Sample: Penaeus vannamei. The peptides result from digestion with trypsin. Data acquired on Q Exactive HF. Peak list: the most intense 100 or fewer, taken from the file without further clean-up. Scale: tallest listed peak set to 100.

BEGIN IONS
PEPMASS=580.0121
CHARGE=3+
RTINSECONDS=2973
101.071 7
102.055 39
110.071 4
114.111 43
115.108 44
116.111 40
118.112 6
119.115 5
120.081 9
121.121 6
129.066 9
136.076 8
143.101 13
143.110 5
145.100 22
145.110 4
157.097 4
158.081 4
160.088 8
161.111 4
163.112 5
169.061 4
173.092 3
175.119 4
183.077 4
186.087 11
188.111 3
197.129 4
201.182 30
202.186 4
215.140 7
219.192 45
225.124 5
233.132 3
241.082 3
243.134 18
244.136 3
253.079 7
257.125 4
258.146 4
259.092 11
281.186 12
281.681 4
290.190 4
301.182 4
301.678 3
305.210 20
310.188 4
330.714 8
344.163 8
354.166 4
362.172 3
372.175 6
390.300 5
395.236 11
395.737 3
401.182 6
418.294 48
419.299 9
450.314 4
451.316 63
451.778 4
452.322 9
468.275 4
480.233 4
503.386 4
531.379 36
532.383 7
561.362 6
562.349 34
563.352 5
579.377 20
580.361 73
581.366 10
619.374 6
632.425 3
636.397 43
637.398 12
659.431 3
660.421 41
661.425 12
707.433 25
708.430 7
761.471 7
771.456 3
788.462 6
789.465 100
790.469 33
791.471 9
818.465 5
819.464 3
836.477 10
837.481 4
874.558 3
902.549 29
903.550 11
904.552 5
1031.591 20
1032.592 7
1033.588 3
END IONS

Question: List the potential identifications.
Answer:
- [iTRAQ8plex]-LLEELEAGQK[iTRAQ8plex] (99%)

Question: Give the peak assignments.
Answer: 101.07: imm Q, 102.06: imm E, 114.11: tag reporter, 115.11: tag reporter, 116.11: tag reporter, 118.11: tag reporter, 119.12: tag reporter, 121.12: tag reporter, 129.07: int. AG, 186.09: int. GQ, 215.14: int. LE-28, 225.12: int. LE-18, 241.08: int. EE-18, 243.13: int. LE, 244.14: int. LE+i, 257.13: int. AGQ, 259.09: int. EE, 281.68: y2-17(2+), 290.19: y2(2+), 305.21: intact tag, 310.19: y3-17(2+), 354.17: int. LEE-18, 372.18: int. LEE, 390.30: a1, 418.29: b1, 419.30: b1+i, 451.32: y1, 452.32: y1+i, 503.39: a2, 531.38: b2, 532.38: b2+i, 561.36: y2-18, 562.35: y2-17, 563.35: y2-17+i, 619.37: y3-17, 632.43: a3, 636.40: y3, 637.40: y3+i, 660.42: b3, 661.43: b3+i, 707.43: y4, 708.43: y4+i, 761.47: a4, 771.46: b4-18, 789.47: b4, 790.47: b4+i, 791.47: b4+2i, 818.47: y5-18, 819.46: y5-18+i, 836.48: y5, 837.48: y5+i, 874.56: a5, 902.55: b5, 903.55: b5+i, 904.55: b5+2i, 1031.59: b6, 1032.59: b6+i, 1033.59: b6+2i